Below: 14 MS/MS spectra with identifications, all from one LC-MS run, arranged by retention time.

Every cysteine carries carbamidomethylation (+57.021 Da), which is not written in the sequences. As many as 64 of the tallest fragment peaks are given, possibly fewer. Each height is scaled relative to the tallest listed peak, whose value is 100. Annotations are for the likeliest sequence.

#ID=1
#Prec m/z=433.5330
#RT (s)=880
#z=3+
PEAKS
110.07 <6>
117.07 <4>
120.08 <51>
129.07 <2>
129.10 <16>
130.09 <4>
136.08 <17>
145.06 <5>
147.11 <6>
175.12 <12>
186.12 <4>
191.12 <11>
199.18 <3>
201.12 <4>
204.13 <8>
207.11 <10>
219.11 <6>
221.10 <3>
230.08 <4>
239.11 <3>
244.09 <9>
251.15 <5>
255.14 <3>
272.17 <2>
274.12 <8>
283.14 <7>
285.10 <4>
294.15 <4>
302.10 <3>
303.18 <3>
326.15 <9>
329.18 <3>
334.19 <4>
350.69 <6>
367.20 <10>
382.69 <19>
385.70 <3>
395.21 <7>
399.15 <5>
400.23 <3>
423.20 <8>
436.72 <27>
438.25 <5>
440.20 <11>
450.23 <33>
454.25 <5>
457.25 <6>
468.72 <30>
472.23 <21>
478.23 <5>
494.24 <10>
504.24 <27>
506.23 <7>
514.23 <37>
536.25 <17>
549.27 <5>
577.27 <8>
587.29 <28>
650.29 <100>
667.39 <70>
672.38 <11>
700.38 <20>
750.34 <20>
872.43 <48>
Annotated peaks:
mz,ion
147.11,y1 +K
204.13,y2 +G
367.20,y3 +Y
514.23,y4 +M[Oxidation]
326.15,y5²⁺ +H
382.69,y6²⁺ +L
440.20,y7²⁺ +D
468.72,y8²⁺ +G
504.24,y9²⁺ +A
145.06,b2 +GS
129.10,y1-H2O
130.09,y1-NH3
186.12,y2-H2O
450.23,y4-CH4SO
587.29,y5-CH4SO
294.15,y5-CH4SO²⁺
700.38,y6-CH4SO
350.69,y6-CH4SO²⁺
872.43,y8-CH4SO
436.72,y8-CH4SO²⁺
472.23,y9-CH4SO²⁺
274.12,b3-H2O
117.07,a2
244.09,internal AGD
423.20,internal GDLH
110.07,imm(H)
120.08,imm(F)
136.08,imm(Y)
Interpretation: GSFAGDLHM[Oxidation]YGK - 99%
Bonds covered: 10 of 11
Residues the ladder does not order: G1-S2

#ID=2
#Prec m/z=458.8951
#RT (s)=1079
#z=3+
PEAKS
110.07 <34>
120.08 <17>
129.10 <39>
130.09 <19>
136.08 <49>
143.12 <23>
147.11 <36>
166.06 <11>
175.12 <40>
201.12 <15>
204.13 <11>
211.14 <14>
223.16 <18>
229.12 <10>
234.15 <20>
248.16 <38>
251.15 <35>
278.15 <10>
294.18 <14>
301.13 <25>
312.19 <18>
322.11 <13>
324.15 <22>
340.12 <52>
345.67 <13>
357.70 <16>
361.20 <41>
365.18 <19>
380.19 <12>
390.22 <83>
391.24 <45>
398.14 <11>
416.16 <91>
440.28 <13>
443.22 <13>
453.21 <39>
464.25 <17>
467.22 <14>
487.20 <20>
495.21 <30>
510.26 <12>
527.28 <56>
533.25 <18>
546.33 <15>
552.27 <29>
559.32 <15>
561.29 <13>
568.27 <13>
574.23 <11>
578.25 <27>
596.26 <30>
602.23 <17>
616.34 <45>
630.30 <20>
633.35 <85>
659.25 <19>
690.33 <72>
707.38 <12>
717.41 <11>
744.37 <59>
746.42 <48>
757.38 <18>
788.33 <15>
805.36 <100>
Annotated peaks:
mz,ion
147.11,y1 +K
294.18,y2 +F
391.24,y3 +P
559.32,y5 +PA
616.34,y6 +G
390.22,y7²⁺ +Y
251.15,b2 +HL
380.19,b3 +E
495.21,b4 +D
596.26,b5 +T
129.10,y1-H2O
130.09,y1-NH3
578.25,b5-H2O
223.16,a2
467.22,a4
568.27,a5
110.07,imm(H)
120.08,imm(F)
136.08,imm(Y)
Interpretation: HLEDTYGPAPFK - 99%
Bonds covered: 9 of 11
Residues the ladder does not order: H1-L2, P8-A9

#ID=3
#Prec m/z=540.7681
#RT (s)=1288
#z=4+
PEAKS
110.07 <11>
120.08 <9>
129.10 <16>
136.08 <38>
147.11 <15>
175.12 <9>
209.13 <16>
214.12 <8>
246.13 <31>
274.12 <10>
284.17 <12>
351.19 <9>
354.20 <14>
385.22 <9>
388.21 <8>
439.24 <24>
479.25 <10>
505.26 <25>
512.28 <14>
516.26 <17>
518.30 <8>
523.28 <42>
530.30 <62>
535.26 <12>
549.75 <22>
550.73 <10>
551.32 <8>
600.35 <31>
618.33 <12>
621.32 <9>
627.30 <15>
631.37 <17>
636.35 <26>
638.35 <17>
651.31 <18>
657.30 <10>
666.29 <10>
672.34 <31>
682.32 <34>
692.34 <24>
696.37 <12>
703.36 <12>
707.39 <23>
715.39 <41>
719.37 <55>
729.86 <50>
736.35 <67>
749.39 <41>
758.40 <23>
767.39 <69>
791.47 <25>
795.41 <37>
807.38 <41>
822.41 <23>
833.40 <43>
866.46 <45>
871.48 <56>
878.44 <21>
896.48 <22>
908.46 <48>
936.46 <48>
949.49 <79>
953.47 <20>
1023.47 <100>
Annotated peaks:
mz,ion
147.11,y1 +K
284.17,y2 +H
385.22,y3 +T
516.26,y4 +M
807.38,y6 +YQ
1023.47,y8 +SE
351.19,b3 +GRH
523.28,b5 +AT
636.35,b6 +L
707.39,b7 +A
354.20,b7²⁺
129.10,y1-H2O
627.30,y5-NH3
505.26,b5-H2O
878.44,b9-NH3
439.24,b9-H2O²⁺
110.07,imm(H)
136.08,imm(Y)
Interpretation: GRHATLASTLESEYQMTHK - 99%
Bonds covered: 10 of 18
Residues the ladder does not order: G1-H3, A4-T5, S8-E11, S12-E13, Y14-Q15

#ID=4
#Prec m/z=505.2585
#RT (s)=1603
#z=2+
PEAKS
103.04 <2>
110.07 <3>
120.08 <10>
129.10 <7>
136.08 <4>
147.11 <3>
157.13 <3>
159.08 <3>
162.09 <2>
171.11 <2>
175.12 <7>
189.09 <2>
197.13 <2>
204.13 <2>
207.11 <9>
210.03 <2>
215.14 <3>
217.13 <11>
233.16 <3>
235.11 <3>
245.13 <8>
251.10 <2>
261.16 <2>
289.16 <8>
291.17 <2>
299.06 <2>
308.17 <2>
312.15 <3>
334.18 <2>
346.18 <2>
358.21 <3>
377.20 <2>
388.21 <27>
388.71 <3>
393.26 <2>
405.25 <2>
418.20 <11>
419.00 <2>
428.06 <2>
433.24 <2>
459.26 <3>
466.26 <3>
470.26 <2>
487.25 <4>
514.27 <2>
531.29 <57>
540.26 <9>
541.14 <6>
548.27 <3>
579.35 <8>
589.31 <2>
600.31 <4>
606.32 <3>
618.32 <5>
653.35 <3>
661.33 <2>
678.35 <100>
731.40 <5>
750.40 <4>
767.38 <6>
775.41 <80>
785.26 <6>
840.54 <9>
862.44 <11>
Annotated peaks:
mz,ion
175.12,y1 +R
289.16,y2 +N
418.20,y3 +E
531.29,y4 +L
678.35,y5 +F
775.41,y6 +P
862.44,y7 +S
235.11,b2 +FS
661.33,y5-NH3
207.11,a2
217.13,internal PF-CO
233.16,internal FL-CO
245.13,internal PF
261.16,internal FL
358.21,internal PFL
487.25,internal PFLE
120.08,imm(F)
Interpretation: FSPFLENR - 99%
Bonds covered: 7 of 7
Residues the ladder does not order: none

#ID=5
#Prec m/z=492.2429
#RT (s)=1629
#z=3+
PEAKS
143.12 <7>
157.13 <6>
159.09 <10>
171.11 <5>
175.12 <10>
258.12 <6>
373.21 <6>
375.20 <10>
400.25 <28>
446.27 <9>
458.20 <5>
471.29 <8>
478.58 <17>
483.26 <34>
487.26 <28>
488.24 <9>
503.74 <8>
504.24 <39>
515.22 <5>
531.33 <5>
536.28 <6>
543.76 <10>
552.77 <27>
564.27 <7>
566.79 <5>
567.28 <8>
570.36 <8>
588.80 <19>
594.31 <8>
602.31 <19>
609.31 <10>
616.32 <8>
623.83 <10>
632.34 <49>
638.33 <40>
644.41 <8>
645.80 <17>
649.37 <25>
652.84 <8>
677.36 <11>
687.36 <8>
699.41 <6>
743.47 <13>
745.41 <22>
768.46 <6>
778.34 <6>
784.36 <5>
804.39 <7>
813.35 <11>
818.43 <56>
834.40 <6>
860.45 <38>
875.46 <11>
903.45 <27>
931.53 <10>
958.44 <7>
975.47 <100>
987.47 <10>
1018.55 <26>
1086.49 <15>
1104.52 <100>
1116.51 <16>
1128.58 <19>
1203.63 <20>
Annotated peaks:
mz,ion
175.12,y1 +R
375.20,y3 +AE
504.24,y4 +E
632.34,y5 +K
745.41,y6 +L
373.21,y6²⁺
860.45,y7 +D
975.47,y8 +D
488.24,y8²⁺
1104.52,y9 +E
552.77,y9²⁺
645.80,y10²⁺ +W
958.44,y8-NH3
543.76,y9-H2O²⁺
157.13,a2
258.12,internal AW
159.09,imm(W)
Interpretation: LAWEDDLKEAER - 99%
Bonds covered: 9 of 11
Residues the ladder does not order: L1-A2, A10-E11

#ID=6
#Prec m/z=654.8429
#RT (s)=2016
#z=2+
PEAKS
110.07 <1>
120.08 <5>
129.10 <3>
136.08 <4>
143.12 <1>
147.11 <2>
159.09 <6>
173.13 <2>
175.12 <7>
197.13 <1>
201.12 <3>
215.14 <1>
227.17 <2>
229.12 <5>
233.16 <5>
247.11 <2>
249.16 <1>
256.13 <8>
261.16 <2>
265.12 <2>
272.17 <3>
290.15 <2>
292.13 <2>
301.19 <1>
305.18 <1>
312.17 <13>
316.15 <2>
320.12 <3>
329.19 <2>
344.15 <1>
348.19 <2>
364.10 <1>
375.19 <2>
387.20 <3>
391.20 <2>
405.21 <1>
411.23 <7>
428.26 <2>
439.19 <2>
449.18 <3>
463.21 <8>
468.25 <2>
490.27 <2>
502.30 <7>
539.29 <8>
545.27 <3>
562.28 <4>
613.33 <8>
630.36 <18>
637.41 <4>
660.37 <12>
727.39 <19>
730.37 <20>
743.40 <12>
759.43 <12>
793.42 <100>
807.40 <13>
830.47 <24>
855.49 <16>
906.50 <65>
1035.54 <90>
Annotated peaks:
mz,ion
175.12,y1 +R
290.15,y2 +D
502.30,y4 +VL
630.36,y5 +Q
793.42,y6 +Y
906.50,y7 +I
1035.54,y8 +E
613.33,y5-NH3
256.13,b3-H2O
201.12,internal VE-CO
229.12,internal VE
292.13,internal YQ
316.15,internal SVE
391.20,internal YQV
405.21,internal IYQ
136.08,imm(Y)
Interpretation: SSVEIYQVLDR - 99%
Bonds covered: 7 of 10
Residues the ladder does not order: S1-V3, V8-L9

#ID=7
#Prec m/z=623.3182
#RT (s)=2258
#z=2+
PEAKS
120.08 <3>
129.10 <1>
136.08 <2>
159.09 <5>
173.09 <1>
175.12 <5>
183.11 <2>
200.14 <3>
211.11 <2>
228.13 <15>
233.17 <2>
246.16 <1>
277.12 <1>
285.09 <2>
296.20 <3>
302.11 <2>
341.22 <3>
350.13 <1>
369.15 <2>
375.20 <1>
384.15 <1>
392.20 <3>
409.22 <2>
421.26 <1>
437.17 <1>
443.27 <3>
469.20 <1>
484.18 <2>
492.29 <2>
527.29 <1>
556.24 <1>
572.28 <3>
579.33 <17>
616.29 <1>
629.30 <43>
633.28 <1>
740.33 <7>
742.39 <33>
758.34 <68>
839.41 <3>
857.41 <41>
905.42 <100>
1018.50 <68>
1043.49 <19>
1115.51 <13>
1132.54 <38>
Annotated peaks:
mz,ion
175.12,y1 +R
246.16,y2 +A
409.22,y3 +Y
572.28,y4 +Y
629.30,y5 +G
758.34,y6 +E
905.42,y7 +F
1018.50,y8 +L
1132.54,y9 +N
228.13,b2 +IN
341.22,b3 +L
392.20,y3-NH3
740.33,y6-H2O
1115.51,y9-NH3
211.11,b2-NH3
200.14,a2
277.12,internal FE
350.13,internal EGY
375.20,internal NLF
384.15,internal GYY
120.08,imm(F)
136.08,imm(Y)
Interpretation: INLFEGYYAR - 99%
Bonds covered: 9 of 9
Residues the ladder does not order: none
Likely interfering peptide: EAWDYSAFVR, 2+, precursor 622.29. Ions: y3 421.26, y4 492.29, y5 579.33, y6 742.39, y7 857.41, y8 1043.49

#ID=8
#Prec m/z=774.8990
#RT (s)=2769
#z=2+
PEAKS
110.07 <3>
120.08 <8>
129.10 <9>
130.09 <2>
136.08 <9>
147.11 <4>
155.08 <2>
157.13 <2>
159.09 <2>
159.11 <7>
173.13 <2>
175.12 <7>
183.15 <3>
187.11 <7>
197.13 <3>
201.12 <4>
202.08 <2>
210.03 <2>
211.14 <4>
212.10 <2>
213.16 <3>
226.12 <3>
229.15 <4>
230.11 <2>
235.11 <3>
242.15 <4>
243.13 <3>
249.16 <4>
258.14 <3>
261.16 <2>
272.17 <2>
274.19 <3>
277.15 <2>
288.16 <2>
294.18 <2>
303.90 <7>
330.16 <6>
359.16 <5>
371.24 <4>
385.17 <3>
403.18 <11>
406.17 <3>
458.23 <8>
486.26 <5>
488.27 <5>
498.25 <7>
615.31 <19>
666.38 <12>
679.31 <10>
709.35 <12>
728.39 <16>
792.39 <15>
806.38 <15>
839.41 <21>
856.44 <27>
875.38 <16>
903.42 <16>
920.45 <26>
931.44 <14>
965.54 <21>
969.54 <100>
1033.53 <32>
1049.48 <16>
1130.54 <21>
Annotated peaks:
mz,ion
175.12,y1 +R
679.31,y5
792.39,y6 +I
920.45,y7 +Q
1033.53,y8 +L
187.11,b2 +SV
288.16,b3 +T
403.18,b4 +D
371.24,y3-CH4SO
615.31,y5-CH4SO
728.39,y6-CH4SO
903.42,y7-NH3
969.54,y8-CH4SO
385.17,b4-H2O
498.25,b5-H2O
159.11,a2
330.16,internal TDI
Interpretation: SVTDILQIEDM[Oxidation]LR - 99%
Bonds covered: 8 of 12
Residues the ladder does not order: S1-V2, E9-L12

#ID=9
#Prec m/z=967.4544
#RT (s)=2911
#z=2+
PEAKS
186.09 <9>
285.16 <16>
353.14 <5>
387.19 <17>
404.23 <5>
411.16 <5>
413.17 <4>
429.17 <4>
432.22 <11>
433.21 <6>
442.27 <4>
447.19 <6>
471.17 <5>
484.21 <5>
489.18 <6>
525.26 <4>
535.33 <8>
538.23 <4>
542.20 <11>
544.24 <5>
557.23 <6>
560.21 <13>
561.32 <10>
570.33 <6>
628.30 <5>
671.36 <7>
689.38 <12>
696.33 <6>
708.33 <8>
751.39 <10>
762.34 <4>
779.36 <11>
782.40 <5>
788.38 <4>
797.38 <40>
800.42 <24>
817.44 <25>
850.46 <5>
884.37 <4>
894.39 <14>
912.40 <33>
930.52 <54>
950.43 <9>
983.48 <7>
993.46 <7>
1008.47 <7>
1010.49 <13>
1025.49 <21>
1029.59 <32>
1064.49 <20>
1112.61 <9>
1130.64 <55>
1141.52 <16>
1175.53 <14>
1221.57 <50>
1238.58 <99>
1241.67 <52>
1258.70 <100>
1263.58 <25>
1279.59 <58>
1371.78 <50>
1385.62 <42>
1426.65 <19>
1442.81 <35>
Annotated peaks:
mz,ion
535.33,y4
751.39,y6 +SE
850.46,y7 +V
1010.49,y8 +C
1279.59,y11 +GPD
1426.65,y12 +F
993.46,y8-NH3
Interpretation: GVSYTFGPDCVSEFLQK - 90%
Bonds covered: 6 of 16
Residues the ladder does not order: G1-T5, G7-D9, S12-E13, F14-K17

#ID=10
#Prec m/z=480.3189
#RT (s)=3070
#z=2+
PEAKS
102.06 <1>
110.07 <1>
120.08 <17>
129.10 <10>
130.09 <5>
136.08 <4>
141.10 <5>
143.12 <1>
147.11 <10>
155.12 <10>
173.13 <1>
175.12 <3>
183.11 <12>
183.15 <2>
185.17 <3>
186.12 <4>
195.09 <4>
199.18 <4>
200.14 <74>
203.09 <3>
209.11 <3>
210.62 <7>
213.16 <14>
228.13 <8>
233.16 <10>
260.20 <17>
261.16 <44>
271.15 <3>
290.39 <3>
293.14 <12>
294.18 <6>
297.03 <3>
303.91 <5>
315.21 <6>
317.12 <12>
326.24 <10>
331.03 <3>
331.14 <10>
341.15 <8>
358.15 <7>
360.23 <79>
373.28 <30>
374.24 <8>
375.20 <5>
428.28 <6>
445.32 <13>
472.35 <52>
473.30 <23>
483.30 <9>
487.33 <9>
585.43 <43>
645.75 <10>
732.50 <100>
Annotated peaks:
mz,ion
147.11,y1 +K
260.20,y2 +I
373.28,y3 +L
472.35,y4 +V
585.43,y5 +L
732.50,y6 +F
228.13,b2 +NI
375.20,b3 +F
129.10,y1-H2O
130.09,y1-NH3
200.14,a2
185.17,internal LV-CO
213.16,internal LV
233.16,internal IF-CO
261.16,internal IF
326.24,internal LVL
360.23,internal FLV
120.08,imm(F)
Interpretation: NIFLVLIK - 99%
Bonds covered: 6 of 7
Residues the ladder does not order: N1-I2

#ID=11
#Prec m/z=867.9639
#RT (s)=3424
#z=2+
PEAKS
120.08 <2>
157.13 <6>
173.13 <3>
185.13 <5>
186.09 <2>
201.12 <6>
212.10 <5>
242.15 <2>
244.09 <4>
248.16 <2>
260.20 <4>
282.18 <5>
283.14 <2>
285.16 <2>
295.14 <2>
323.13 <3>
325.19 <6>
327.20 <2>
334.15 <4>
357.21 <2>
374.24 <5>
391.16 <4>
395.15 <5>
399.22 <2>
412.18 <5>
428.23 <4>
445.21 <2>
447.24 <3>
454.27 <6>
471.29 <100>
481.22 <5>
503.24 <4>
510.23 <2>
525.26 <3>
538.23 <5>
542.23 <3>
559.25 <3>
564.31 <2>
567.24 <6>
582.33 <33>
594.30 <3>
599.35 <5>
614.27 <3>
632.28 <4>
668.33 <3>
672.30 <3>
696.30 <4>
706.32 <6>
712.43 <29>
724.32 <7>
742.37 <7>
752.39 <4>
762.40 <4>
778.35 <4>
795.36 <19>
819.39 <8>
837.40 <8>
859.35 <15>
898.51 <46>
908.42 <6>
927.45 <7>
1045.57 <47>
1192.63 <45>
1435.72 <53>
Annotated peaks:
mz,ion
260.20,y2 +LK
374.24,y3 +N
471.29,y4 +P
599.35,y5 +Q
712.43,y6 +L
898.51,y7 +W
1045.57,y8 +F
1435.72,y12
201.12,b2 +LS
357.21,b4 +VG
837.40,b8
454.27,y4-NH3
582.33,y5-NH3
282.18,b3-H2O
525.26,b6-H2O
819.39,b8-H2O
173.13,a2
212.10,internal PN
242.15,internal LQ
244.09,internal GGE
295.14,internal FF
325.19,internal PNL
391.16,internal GGEF
428.23,internal WLQ
447.24,internal FWL
481.22,internal FFW
120.08,imm(F)
Interpretation: LSVGGEFFWLQPNLK - 99%
Bonds covered: 10 of 14
Residues the ladder does not order: L1-S2, G5-F7, L14-K15

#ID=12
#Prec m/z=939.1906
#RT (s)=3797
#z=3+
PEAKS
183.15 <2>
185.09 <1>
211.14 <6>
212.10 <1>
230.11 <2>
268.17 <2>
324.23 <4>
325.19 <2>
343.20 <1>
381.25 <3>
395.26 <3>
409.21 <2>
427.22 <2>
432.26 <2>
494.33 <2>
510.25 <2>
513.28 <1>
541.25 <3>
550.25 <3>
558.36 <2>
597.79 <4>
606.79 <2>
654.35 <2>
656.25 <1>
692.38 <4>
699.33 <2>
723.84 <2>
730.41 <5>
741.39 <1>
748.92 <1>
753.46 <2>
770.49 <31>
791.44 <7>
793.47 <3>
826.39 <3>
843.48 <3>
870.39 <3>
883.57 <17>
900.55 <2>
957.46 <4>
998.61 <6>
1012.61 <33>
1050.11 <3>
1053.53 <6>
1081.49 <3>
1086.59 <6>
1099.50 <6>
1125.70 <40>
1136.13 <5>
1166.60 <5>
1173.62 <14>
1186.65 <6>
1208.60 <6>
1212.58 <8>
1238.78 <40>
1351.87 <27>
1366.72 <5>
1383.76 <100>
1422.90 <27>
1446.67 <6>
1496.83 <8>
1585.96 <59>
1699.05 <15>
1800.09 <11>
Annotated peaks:
mz,ion
432.26,y4
770.49,y7 +PLK
883.57,y8 +L
1012.61,y9 +E
1125.70,y10 +L
1238.78,y11 +L
1351.87,y12 +L
1422.90,y13 +A
1585.96,y14 +Y
1699.05,y15 +I
1800.09,y16 +T
900.55,y16²⁺
1050.11,y19²⁺ +GNQ
1136.13,y21²⁺ +GD
1186.65,y22²⁺ +T
230.11,b2 +QT
343.20,b3 +L
753.46,y7-NH3
212.10,b2-H2O
325.19,b3-H2O
427.22,b4-NH3
699.33,b7-H2O
870.39,b9-H2O
1099.50,b11-H2O
1212.58,b12-H2O
1446.67,b14-H2O
183.15,internal LP-CO
211.14,internal LP
324.23,internal LPL
Interpretation: QTLTTGDGNQTIYALLLELPLKGSLR - 99%
Bonds covered: 16 of 25
Residues the ladder does not order: Q1-T2, G6-D7, G8-Q10, P20-K22, G23-R26

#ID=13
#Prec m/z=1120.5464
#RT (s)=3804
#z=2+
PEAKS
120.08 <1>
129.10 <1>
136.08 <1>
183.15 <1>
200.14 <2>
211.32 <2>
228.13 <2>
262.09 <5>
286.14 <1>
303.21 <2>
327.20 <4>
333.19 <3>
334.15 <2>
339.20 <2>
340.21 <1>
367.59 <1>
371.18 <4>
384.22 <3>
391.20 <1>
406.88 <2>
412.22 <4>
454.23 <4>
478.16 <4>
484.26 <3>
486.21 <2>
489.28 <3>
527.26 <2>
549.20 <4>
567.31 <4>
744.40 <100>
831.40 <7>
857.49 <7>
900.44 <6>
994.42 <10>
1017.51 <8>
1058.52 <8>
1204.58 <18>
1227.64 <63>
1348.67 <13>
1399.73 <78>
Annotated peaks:
mz,ion
333.19,y2 +WK
489.28,y4 +GV
744.40,y7 +PGT
857.49,y8 +I
1017.51,y9 +C
1227.64,y11 +PL
262.09,b2 +NM[Oxidation]
478.16,b4 +TD
549.20,b5 +A
129.10,y1-H2O
371.18,internal PLC
412.22,internal PGTGV
484.26,internal PLCI
120.08,imm(F)
Interpretation: NM[Oxidation]TDAFLGFPLCIPGTGVWK - 90%
Bonds covered: 9 of 19
Residues the ladder does not order: N1-M2, T3-D4, F6-F9, P10-L11, P14-T16, G17-V18, W19-K20

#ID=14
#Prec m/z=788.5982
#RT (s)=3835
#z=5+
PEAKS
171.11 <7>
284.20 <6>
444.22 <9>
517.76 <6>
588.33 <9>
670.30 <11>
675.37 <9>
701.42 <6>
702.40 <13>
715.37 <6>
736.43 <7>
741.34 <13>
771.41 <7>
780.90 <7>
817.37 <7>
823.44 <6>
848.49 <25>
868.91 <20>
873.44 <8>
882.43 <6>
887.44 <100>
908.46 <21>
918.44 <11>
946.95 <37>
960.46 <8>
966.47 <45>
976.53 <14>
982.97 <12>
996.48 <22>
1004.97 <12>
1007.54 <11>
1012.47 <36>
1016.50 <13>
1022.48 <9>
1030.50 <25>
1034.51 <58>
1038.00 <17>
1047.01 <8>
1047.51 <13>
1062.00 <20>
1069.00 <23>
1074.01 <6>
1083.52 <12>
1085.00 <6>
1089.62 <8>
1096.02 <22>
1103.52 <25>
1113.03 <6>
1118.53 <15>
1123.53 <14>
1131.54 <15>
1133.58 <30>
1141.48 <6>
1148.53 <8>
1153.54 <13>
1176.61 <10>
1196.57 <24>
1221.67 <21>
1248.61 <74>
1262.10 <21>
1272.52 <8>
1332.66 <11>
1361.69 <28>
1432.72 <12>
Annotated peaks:
mz,ion
675.37,y6
887.44,y8 +PD
444.22,y8²⁺
1034.51,y9 +F
517.76,y9²⁺
1133.58,y10 +V
1248.61,y11 +D
1361.69,y12 +I
1432.72,y13 +A
982.97,y18²⁺
1123.53,y32³⁺
171.11,b2 +VA
284.20,b3 +I
1016.50,y9-H2O
1007.54,b21-H2O²⁺
670.30,internal PDKEAE
Interpretation: VAIMGVGGLGHLAIQFAHAMGCDVTAIDVFPDKEAEAK - 90%
Bonds covered: 11 of 37
Residues the ladder does not order: V1-A2, M4-V6, G7-M20, G21-T25, P31-D32, K33-K38

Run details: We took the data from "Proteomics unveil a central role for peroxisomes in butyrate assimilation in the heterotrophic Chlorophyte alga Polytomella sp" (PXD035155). Taxonomy: Polytomella sp. SAG 198.80. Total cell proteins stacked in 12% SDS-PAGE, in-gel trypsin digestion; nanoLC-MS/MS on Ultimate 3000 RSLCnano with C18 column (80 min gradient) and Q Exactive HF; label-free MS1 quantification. Enzyme: trypsin. Instrument: Q Exactive HF.